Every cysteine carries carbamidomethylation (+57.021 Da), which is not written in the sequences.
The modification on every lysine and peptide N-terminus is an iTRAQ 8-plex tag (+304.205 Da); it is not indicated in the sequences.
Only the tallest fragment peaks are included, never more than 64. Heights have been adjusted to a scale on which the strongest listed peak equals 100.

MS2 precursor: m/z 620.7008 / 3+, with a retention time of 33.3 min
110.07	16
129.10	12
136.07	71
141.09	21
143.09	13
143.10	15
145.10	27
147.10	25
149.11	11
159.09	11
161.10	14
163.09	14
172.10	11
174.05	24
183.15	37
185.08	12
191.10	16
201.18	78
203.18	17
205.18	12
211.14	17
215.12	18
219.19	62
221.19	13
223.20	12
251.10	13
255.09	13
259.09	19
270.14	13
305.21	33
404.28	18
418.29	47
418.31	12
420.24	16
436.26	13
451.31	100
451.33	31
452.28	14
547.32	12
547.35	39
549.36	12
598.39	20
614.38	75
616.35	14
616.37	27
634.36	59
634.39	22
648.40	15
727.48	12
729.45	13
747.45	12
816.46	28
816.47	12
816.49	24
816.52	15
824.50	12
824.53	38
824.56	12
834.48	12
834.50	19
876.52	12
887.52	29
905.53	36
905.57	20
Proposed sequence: LESISAMPIYK [0.99]
Monoisotopic mass: 1859.0688 Da
Mass error: +6.3 ppm
Bonds covered: 10 of 10
Order taken from the database: none
Fragment matches:
110.07	16 [?]
129.10	12 [?]
136.07	71 [?]
141.09	21 [?]
143.09	13 [?]
143.10	15 [?]
145.10	27 [?]
147.10	25 [?]
149.11	11 [?]
159.09	11 [?]
161.10	14 [?]
163.09	14 [?]
172.10	11 [?]
174.05	24 [?]
183.15	37 [?]
185.08	12 [?]
191.10	16 [?]
201.18	78 [?]
203.18	17 [?]
205.18	12 [?]
211.14	17 [?]
215.12	18 [?]
219.19	62 [?]
221.19	13 [?]
223.20	12 [?]
251.10	13 [?]
255.09	13 [?]
259.09	19 [?]
270.14	13 [?]
305.21	33 [?]
404.28	18 [?]
418.29	47 [b1]
418.31	12 [?]
420.24	16 [?]
436.26	13 [?]
451.31	100 [y1]
451.33	31 [?]
452.28	14 [?]
547.32	12 [?]
547.35	39 [b2]
549.36	12 [?]
598.39	20 [?]
614.38	75 [y2]
616.35	14 [b3-H2O]
616.37	27 [?]
634.36	59 [b3]
634.39	22 [?]
648.40	15 [?]
727.48	12 [y3]
729.45	13 [b4-H2O]
747.45	12 [b4]
816.46	28 [?]
816.47	12 [b5-H2O]
816.49	24 [?]
816.52	15 [?]
824.50	12 [?]
824.53	38 [y4]
824.56	12 [?]
834.48	12 [b5]
834.50	19 [?]
876.52	12 [?]
887.52	29 [b6-H2O]
905.53	36 [b6]
905.57	20 [?]

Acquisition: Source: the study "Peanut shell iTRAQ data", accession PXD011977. The material is from Arachis hypogaea. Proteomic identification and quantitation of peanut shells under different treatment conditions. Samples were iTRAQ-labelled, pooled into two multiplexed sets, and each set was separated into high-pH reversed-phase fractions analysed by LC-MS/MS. Sample details: run type: fraction series; material: shell; extract: high-pH reversed-phase peptide fraction; itraq channels: mixed treatment conditions. The sample was digested using trypsin. The mass spectrometer was TripleTOF 5600.